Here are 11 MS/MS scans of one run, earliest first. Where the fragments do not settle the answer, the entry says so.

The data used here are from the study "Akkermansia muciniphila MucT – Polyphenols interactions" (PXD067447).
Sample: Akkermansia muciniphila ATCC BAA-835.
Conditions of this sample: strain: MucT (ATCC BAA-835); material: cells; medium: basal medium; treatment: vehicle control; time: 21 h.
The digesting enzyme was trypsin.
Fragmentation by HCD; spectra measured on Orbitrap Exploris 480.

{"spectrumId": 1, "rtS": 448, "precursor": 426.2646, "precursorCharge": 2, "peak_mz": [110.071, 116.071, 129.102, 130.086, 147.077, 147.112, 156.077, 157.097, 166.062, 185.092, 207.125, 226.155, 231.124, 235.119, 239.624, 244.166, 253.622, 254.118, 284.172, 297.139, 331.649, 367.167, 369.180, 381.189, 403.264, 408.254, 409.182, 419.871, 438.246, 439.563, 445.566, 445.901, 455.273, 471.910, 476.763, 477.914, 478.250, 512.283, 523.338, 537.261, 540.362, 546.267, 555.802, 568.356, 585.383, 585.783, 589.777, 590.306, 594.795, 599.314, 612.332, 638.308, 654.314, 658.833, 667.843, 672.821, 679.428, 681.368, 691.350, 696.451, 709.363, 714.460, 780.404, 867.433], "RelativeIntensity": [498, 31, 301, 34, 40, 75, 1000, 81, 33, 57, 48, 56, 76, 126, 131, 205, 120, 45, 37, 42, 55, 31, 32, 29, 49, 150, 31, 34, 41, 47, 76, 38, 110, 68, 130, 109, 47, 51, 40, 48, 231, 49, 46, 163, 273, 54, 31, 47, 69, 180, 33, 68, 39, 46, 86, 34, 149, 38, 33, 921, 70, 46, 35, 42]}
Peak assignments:
ion	m/z
y(1)+	156.08
b(6)+	696.45
immonium H	110.07
a(5)+	540.36
b(5)+	568.36
b(6)-NH3+	679.43
b(4)+	455.27
b(4)-NH3+	438.25
y(2)+	284.17
Best hit: RLGQIKH
Match confidence: likely
Measured neutral mass: 850.515 Da

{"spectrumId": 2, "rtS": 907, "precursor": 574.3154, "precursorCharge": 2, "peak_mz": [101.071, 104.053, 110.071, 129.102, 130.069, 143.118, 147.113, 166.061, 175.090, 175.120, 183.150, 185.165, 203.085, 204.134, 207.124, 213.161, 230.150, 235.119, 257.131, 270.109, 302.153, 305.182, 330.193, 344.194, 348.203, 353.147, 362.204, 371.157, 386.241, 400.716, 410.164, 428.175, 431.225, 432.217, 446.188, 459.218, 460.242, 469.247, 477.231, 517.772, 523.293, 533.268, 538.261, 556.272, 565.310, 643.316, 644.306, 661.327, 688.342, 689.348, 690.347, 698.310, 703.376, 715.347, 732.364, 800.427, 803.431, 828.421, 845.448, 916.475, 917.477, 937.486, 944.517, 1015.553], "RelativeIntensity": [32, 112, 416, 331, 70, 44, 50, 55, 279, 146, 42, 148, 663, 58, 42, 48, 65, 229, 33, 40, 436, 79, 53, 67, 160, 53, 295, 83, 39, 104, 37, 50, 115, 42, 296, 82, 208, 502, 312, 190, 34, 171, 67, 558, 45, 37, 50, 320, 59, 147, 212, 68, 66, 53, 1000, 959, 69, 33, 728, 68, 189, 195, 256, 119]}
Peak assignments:
ion	m/z
y(7)+	800.43
y(8)++	469.25
immonium H	110.07
y(8)-H2O++	460.24
y(8)+	937.49
y(9)++	517.77
b(3)+	348.20
y(1)+	175.12
y(7)++	400.72
y(6)+	703.38
b(6)+	688.34
b(3)-H2O+	330.19
parent-H2O++	565.31
a(2)+	183.15
Best hit: IPHPENALTR
Match confidence: near certain
Molecular formula: C50H82N16O15 | Theoretical neutral mass: 1146.6146 Da | Mass error: +1.5 ppm | Share of listed intensity explained: 27% | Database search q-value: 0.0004 | From protein: Uncharacterized protein (Amuc_2133, B2UPR4) | Measured neutral mass: 1146.616 Da | Residues the ladder does not order: E5-N6, A7-T9
Probably mixed in: MAVIAQTQER, 2+, precursor 573.80. Ions: b(2)+ 203.09, b(3)+ 302.15, y(4)+ 533.27, y(5)+ 661.33, y(6)+ 732.36, y(7)+ 845.45, y(8)+ 944.52, y(9)+ 1015.55

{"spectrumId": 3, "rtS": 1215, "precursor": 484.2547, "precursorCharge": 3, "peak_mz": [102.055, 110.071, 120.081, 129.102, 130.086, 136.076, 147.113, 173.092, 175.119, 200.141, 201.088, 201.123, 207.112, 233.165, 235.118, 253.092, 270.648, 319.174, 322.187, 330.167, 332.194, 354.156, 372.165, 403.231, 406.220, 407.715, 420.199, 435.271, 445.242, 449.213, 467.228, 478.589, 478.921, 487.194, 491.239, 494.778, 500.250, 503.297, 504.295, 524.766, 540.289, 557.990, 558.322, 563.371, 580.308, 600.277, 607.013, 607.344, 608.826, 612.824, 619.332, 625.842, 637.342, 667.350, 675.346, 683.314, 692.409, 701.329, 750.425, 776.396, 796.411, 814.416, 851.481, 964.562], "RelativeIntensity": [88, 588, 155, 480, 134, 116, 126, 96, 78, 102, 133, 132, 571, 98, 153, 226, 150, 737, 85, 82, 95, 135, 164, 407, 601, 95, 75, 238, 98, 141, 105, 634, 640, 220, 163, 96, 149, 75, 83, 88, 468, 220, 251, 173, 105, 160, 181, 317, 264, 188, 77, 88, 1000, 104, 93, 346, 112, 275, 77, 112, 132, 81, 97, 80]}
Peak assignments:
ion	m/z
y(6)+	637.34
y(6)++	319.17
y(11)+++	406.22
immonium H	110.07
a(2)+	207.11
y(1)-H2O+	129.10
y(5)+	540.29
y(4)+	403.23
b(6)-H2O+	683.31
b(6)+	701.33
y(11)++	608.83
internal HD	253.09
b(4)+	487.19
b(3)+	372.17
internal PHANA	491.24
b(5)+	600.28
immonium F	120.08
internal PH	235.12
y(5)++	270.65
b(3)-H2O+	354.16
y(1)-NH3+	130.09
y(2)-NH3+	201.12
y(1)+	147.11
internal HDLT	467.23
y(2)-H2O+	200.14
y(8)+	851.48
y(3)+	332.19
b(9)++	524.77
internal DLT	330.17
b(7)+	814.42
y(9)+	964.56
y(7)+	750.43
internal PHAN	420.20
Best hit: SFHDLTLPHANAK
Match confidence: near certain
Molecular formula: C65H99N19O19 | Theoretical neutral mass: 1449.7365 Da | Mass error: +4.0 ppm | Share of listed intensity explained: 63% | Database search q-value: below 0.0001 | From protein: Phosphomethylpyrimidine synthase (thiC, B2UN46) | Measured neutral mass: 1449.742 Da | Residues the ladder does not order: S1-F2, N11-A12

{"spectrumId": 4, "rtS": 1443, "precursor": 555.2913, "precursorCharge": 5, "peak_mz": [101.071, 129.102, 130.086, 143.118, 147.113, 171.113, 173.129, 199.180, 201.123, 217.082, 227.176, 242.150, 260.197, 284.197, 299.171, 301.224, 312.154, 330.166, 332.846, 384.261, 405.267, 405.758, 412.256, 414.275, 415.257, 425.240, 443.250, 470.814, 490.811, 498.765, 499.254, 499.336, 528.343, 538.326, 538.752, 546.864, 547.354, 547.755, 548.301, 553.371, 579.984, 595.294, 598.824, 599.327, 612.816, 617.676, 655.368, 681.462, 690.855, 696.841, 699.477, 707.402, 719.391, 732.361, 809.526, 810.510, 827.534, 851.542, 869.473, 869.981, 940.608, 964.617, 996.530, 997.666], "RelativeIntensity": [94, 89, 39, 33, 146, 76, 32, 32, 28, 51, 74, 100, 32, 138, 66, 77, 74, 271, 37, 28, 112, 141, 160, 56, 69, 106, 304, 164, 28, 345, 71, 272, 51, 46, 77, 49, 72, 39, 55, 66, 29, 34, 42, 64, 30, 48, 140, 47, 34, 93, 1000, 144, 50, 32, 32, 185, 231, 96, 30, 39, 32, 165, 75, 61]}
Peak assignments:
ion	m/z
y(9)++	498.77
y(12)++	655.37
immonium Q	101.07
b(13)++	696.84
b(10)-H2O++	538.75
y(9)+	996.53
y(5)+	599.33
y(10)++	548.30
y(14)++	719.39
y(11)++	598.82
b(10)++	547.76
y(9)+++	332.85
b(11)-H2O++	595.29
b(14)++	732.36
Best hit: MNLHSHSISSLQGALTVPGDKSISHR
Match confidence: very likely
Molecular formula: C117H194N38O38S | Theoretical neutral mass: 2771.4137 Da | Mass error: +2.3 ppm | Share of listed intensity explained: 18% | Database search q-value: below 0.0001 | From protein: 3-phosphoshikimate 1-carboxyvinyltransferase (aroA, B2UN97) | Measured neutral mass: 2771.420 Da | Residues the ladder does not order: M1-S10, L11-Q12, P18-K21, S22-R26
Probably mixed in: LGIQPTKLLK, 2+, precursor 555.87. Ions: y(1)+ 147.11, b(2)+ 171.11, y(2)+ 260.20, b(3)+ 284.20, b(4)+ 412.26, y(6)+ 699.48, y(7)+ 827.53, b(8)+ 851.54, b(9)+ 964.62

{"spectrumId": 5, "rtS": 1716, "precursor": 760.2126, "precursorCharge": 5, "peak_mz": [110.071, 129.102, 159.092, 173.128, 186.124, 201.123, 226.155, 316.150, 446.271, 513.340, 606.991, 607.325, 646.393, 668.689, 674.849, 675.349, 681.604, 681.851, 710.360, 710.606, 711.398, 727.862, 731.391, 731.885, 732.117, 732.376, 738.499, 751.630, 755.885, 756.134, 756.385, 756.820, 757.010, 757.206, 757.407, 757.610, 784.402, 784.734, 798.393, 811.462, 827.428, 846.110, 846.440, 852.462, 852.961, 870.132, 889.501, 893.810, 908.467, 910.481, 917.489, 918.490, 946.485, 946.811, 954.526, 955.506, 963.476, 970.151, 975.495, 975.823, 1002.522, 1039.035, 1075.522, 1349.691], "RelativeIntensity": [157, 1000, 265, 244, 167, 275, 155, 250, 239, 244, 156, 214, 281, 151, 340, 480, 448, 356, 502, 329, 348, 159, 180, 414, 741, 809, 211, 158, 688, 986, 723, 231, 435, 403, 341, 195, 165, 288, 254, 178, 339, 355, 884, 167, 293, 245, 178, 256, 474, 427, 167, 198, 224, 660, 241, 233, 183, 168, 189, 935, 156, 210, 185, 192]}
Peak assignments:
ion	m/z
y(1)-H2O+	129.10
b(15)++	732.38
y(13)++	711.40
y(5)+	513.34
b(21)++	1039.04
y(15)++	811.46
b(2)+	186.12
immonium H	110.07
Best hit: KGTLKGYSVNAASEGKDALGEVTVHVDFGQPKPIVGK
Match confidence: toss-up
Measured neutral mass: 3796.027 Da

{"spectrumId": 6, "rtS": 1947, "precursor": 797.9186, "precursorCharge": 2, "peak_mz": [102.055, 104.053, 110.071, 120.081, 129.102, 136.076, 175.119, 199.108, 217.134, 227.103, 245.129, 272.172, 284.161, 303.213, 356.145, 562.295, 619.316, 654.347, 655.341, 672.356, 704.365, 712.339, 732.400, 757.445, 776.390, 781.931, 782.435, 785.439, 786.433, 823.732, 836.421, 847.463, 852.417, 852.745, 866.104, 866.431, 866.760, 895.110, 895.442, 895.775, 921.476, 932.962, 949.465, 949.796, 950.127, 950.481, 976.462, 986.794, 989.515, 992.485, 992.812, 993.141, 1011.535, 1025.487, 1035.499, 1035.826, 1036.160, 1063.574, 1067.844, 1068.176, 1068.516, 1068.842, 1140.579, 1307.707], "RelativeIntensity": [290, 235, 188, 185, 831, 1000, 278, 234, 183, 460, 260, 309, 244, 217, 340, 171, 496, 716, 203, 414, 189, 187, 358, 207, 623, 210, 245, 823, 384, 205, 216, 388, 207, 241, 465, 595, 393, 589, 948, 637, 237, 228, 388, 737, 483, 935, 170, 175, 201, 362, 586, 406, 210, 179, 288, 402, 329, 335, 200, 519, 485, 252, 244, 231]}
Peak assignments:
ion	m/z
immonium Y	136.08
y(9)+	950.48
a(2)+	129.10
y(12)++	654.35
y(8)+	847.46
y(10)+	1063.57
y(1)+	175.12
immonium M	104.05
y(12)+	1307.71
immonium F	120.08
Best hit: VGMPFICGPYAGKVR
Match confidence: very likely
Molecular formula: C73H115N19O17S2 | Theoretical neutral mass: 1593.8160 Da | Mass error: +4.2 ppm | Share of listed intensity explained: 21% | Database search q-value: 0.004 | From protein: Translation initiation factor IF-2 (infB, B2UQQ3) | Measured neutral mass: 1593.823 Da | Residues the ladder does not order: V1-M3, P4-F5, G8-V14

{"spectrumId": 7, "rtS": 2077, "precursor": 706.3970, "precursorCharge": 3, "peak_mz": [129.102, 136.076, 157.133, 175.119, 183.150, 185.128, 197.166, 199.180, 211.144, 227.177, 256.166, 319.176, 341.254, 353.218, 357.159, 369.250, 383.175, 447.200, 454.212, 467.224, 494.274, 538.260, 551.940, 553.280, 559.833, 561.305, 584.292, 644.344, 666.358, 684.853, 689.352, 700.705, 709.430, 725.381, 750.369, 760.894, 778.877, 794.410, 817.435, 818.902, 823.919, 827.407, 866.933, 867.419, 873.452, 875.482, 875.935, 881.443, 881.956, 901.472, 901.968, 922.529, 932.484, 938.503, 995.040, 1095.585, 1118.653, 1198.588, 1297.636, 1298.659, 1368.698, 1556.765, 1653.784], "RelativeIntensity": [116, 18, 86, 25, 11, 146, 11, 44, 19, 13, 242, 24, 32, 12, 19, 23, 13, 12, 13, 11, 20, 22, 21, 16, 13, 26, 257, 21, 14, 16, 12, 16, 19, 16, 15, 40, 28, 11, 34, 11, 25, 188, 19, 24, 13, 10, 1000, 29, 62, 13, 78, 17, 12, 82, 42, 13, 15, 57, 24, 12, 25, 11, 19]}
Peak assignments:
ion	m/z
y(17)++	938.50
y(16)++	881.96
y(18)++	995.04
y(14)++	760.89
y(15)++	817.44
y(10)++	561.31
y(1)+	175.12
y(3)+	319.18
y(13)++	725.38
y(16)-NH3++	873.45
Best hit: KLIELAVNDVTLRFADGSR
Match confidence: very likely
Molecular formula: C93H157N27O29 | Theoretical neutral mass: 2116.1641 Da | Mass error: +2.4 ppm | Share of listed intensity explained: 11% | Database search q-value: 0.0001 | From protein: DNA gyrase subunit B (gyrB, B2URM5) | Measured neutral mass: 2116.169 Da | Residues the ladder does not order: V7-D9, V10-D16, G17-S18
Probably mixed in: ALALPPGMAVCTLSQKAYER, 3+, precursor 707.04. Ions: b(2)+ 185.13, b(3)+ 256.17, b(4)+ 369.25, y(3)+ 467.22, y(4)+ 538.26, y(5)+ 666.36, y(6)+ 794.41, y(7)+ 881.44, y(9)+ 1095.59, y(10)+ 1198.59, y(12)+ 1368.70, y(14)+ 1556.77

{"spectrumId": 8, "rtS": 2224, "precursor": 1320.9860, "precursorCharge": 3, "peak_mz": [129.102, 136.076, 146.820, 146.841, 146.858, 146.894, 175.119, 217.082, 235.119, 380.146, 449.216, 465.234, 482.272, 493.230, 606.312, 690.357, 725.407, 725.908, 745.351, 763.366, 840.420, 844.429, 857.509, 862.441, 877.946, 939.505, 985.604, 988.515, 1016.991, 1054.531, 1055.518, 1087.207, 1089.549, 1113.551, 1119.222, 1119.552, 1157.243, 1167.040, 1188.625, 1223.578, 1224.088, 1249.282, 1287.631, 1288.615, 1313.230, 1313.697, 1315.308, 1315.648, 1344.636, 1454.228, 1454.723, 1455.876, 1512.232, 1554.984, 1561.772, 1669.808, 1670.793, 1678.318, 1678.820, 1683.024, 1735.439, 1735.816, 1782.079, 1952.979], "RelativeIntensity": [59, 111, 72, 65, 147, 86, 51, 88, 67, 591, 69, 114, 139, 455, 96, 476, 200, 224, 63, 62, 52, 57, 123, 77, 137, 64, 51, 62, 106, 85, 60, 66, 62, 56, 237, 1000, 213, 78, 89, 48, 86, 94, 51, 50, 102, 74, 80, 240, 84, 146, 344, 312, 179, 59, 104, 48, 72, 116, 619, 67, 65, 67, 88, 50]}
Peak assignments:
ion	m/z
b(3)+	380.15
b(4)+	493.23
y(25)++ iso1	1454.72
parent-NH3+++ iso1	1315.65
y(12)++ iso1	725.91
y(12)++	725.41
y(25)++	1454.23
y(15)++	877.95
y(29)++	1678.32
a(4)+	465.23
immonium Y	136.08
y(17)++	1016.99
b(5)+	606.31
b(2)+	217.08
y(21)++ iso1	1224.09
b(9)+	1054.53
parent-NH3+++	1315.31
y(20)++	1167.04
internal PHVD	449.22
b(8)+	939.51
b(7)+	840.42
y(22)++	1287.63
y(1)+	175.12
y(21)++	1223.58
y(29)-NH3++	1669.81
Best hit: SEYILPHVDGYLKLGQDYDCSDIHLAVNSRPTWR
Match confidence: very likely
Molecular formula: C177H266N48O54S | Theoretical neutral mass: 3959.9265 Da | Mass error: +2.4 ppm | Share of listed intensity explained: 40% | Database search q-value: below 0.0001 | From protein: Twitching motility protein (Amuc_0165, B2ULW5) | Measured neutral mass: 3959.936 Da | Residues the ladder does not order: S1-E2, P6-H7, G10-L12, G15-D17, Y18-D19, C20-D22, I23-W33

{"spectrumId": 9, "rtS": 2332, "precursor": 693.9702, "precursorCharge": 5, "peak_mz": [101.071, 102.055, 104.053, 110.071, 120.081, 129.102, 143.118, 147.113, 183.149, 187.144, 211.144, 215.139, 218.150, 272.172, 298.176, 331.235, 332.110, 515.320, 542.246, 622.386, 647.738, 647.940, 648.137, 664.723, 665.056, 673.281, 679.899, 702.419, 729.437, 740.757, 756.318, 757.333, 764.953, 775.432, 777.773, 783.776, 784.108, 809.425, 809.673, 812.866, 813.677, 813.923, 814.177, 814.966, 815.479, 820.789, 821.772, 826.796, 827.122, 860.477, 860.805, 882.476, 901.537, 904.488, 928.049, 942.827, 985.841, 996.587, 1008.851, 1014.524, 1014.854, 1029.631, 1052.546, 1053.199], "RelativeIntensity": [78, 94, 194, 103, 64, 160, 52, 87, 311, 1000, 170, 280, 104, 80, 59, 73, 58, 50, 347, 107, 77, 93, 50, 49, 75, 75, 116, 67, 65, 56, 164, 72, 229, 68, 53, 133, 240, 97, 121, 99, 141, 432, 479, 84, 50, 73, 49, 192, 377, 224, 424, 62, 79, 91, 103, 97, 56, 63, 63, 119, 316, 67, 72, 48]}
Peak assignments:
ion	m/z
a(2)+	187.14
y(23)+++ iso1	860.81
internal PLSED	542.25
y(27)+++ iso1	1014.85
b(2)+	215.14
y(21)+++ iso1	784.11
y(14)++	764.95
y(23)+++	860.48
immonium M	104.05
y(22)+++	826.80
y(1)-H2O+	129.10
y(21)+++	783.78
y(27)+++	1014.52
y(12)++	679.90
y(11)++	622.39
y(2)+	218.15
immonium H	110.07
y(17)++	928.05
immonium E	102.06
y(1)+	147.11
y(8)+	901.54
y(18)+++ iso1	665.06
y(3)+	331.24
y(9)+	1029.63
y(19)+++	702.42
y(13)++	729.44
y(18)++	996.59
internal PLS	298.18
internal SED	332.11
y(20)+++	740.76
y(9)++	515.32
y(18)+++	664.72
Best hit: TLPLSEDMTEEDLHNLVAVDTIKDKDLVLAK
Match confidence: near certain
Molecular formula: C151H253N37O53S | Theoretical neutral mass: 3464.7960 Da | Mass error: +5.4 ppm | Share of listed intensity explained: 58% | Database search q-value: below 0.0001 | From protein: DNA-directed RNA polymerase subunit beta (rpoB, B2UQY2) | Measured neutral mass: 3464.815 Da | Residues the ladder does not order: T1-L2, P3-L4, S5-M8, N15-V17, T21-I22, D24-V28

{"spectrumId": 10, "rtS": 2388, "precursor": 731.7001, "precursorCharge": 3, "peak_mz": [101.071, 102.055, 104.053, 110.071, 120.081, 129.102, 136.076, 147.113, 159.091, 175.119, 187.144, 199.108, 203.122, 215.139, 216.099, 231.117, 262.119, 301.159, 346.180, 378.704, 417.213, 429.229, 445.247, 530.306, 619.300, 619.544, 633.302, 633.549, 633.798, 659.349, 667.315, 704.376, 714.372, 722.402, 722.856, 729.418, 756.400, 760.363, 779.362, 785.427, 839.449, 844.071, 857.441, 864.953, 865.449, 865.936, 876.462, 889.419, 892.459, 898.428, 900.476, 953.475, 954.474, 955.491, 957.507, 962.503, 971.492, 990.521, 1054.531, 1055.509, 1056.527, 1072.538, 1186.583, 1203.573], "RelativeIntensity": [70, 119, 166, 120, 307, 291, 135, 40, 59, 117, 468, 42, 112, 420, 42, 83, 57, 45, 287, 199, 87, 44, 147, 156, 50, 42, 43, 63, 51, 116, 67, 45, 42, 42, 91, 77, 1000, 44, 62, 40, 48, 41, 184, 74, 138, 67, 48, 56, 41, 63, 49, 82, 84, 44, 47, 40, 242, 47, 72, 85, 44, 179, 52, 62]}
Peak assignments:
ion	m/z
y(6)+	756.40
a(2)+	187.14
b(2)+	215.14
immonium F	120.08
b(3)+	346.18
y(8)+	971.49
y(6)++	378.70
y(7)+	857.44
y(9)+	1072.54
immonium M	104.05
y(4)+	530.31
b(4)+	445.25
immonium E	102.06
y(1)+	175.12
y(5)+	659.35
internal MV-CO	203.12
y(9)-NH3+	1055.51
y(8)-NH3+	954.47
internal MV	231.12
y(8)-H2O+	953.48
y(9)-H2O+	1054.53
immonium Q	101.07
y(10)+	1203.57
internal NF	262.12
y(7)-H2O+	839.45
b(8)+	876.46
b(9)+	990.52
y(7)++	429.23
internal TN	216.10
internal TP	199.11
Best hit: TLMVLGNFNMTNTPELNQR
Match confidence: near certain
Molecular formula: C93H153N27O30S2 | Theoretical neutral mass: 2192.0718 Da | Mass error: +3.0 ppm | Share of listed intensity explained: 69% | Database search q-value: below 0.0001 | From protein: Glutamine amidotransferase class-II (Amuc_0458, B2UNI4) | Measured neutral mass: 2192.078 Da | Residues the ladder does not order: T1-L2, L5-F8, L16-Q18

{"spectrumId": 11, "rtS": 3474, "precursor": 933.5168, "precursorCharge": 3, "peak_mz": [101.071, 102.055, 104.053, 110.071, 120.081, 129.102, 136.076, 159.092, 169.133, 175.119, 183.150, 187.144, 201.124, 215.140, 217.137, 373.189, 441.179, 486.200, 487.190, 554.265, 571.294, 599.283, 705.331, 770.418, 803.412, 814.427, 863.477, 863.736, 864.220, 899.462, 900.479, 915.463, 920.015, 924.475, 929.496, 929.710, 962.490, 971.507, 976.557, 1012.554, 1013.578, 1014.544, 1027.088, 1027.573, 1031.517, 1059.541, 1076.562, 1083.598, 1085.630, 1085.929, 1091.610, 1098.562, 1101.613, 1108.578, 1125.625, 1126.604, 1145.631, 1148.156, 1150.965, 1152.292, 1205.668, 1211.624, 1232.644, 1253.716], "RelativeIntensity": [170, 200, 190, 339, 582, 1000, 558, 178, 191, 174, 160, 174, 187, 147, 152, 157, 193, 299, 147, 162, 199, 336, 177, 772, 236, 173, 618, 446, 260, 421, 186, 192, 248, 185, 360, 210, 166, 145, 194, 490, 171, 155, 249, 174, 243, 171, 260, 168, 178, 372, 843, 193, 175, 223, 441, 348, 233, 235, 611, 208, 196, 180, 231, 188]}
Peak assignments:
ion	m/z
y(18)++	1091.61
y(6)+	770.42
y(14)++	863.48
immonium Y	136.08
y(8)+	1012.55
y(9)+	1125.63
y(7)+	899.46
b(5)-H2O+	599.28
b(4)-H2O+	486.20
y(17)++	1027.09
y(15)++	920.02
y(19)++	1148.16
a(1)+	102.06
y(16)++	976.56
immonium M	104.05
y(10)+	1253.72
y(1)+	175.12
immonium Q	101.07
b(4)-NH3+	487.19
Best hit: EPYNIETILMEVLKLLEPEIQQR
Match confidence: very likely
Molecular formula: C126H208N30O39S | Theoretical neutral mass: 2797.4936 Da | Mass error: +12.5 ppm | Share of listed intensity explained: 38% | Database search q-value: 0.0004 | From protein: histidine kinase (Amuc_0311, B2UMU7) | Measured neutral mass: 2797.529 Da | Residues the ladder does not order: E1-N4, M10-L13, P18-Q22